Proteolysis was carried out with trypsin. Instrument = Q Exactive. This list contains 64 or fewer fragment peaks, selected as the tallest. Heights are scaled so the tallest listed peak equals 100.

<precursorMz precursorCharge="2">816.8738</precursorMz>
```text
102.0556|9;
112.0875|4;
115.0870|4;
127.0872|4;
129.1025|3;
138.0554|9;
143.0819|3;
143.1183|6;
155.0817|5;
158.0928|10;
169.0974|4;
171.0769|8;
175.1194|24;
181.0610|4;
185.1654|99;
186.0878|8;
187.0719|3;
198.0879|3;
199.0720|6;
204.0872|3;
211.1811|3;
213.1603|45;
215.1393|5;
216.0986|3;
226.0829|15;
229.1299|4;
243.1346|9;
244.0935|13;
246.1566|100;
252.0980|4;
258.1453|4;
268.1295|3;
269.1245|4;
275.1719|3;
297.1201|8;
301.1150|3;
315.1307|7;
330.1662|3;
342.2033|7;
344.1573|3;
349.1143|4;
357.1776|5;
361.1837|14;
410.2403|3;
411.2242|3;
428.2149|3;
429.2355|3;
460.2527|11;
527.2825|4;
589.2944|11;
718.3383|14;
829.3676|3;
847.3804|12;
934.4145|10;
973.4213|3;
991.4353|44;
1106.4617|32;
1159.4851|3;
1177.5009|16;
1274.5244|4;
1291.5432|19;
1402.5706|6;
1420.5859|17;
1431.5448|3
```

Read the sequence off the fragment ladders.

Converting the precursor at m/z 816.8738 (2+) to neutral mass gives 1631.733 Da.

With water plus a proton (19.018) as the starting point, the y ladder from the C-terminus reads:
y1 175.1194: +156.1016 = R
y2 246.1566: +71.0372 = A
y3 361.1837: +115.0271 = D
y4 460.2527: +99.0690 = V
y5 589.2944: +129.0417 = E
y6 718.3383: +129.0439 = E
y7 847.3804: +129.0421 = E
y8 934.4145: +87.0341 = S
y9 991.4353: +57.0208 = G
y10 1106.4617: +115.0264 = D
y11 1177.5009: +71.0392 = A
y12 1291.5432: +114.0423 = N
y13 1420.5859: +129.0427 = E
Spacing between the final y ion and MH+: 212.15 = possibly L/I + V

In the b series, reading runs from the N-terminus and begins at a proton (1.007):
b2 213.1603: +212.1530 = possibly L/I + V
b3 342.2033: +129.0430 = E
b5 527.2825: +185.0792 = possibly A + N, or G + Q

Reading, N- to C-terminus: [212.1530]ENADGSEEEVDAR (unresolved stretches are given as masses).

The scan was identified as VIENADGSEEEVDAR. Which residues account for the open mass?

212.1530: VI, 212.152 by calculation
Calculated mass 1631.727 Da; observed 1631.733 Da.

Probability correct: 99%
Peak labels: 102.0556 = immonium E; 112.0875 = immonium R-NH3; 158.0928 = y1-NH3; 175.1194 = y1; 185.1654 = a2; 186.0878 = NA internal; 187.0719 = AD internal; 213.1603 = b2; 215.1393 = IE-CO internal; 216.0986 = EN-CO internal; 226.0829 = EN-H2O internal; 229.1299 = y2-NH3; 243.1346 = IE internal; 244.0935 = EN internal; 246.1566 = y2; 297.1201 = ENA-H2O internal; 301.1150 = NAD internal; 315.1307 = ENA internal; 342.2033 = b3; 344.1573 = y3-NH3; 357.1776 = IEN internal; 361.1837 = y3; 428.2149 = IENA internal; 460.2527 = y4; 527.2825 = b5; 589.2944 = y5; 718.3383 = y6; 829.3676 = y7-H2O; 847.3804 = y7; 934.4145 = y8; 973.4213 = y9-H2O; 991.4353 = y9; 1106.4617 = y10; 1159.4851 = y11-H2O; 1177.5009 = y11; 1274.5244 = y12-NH3; 1291.5432 = y12; 1402.5706 = y13-H2O; 1420.5859 = y13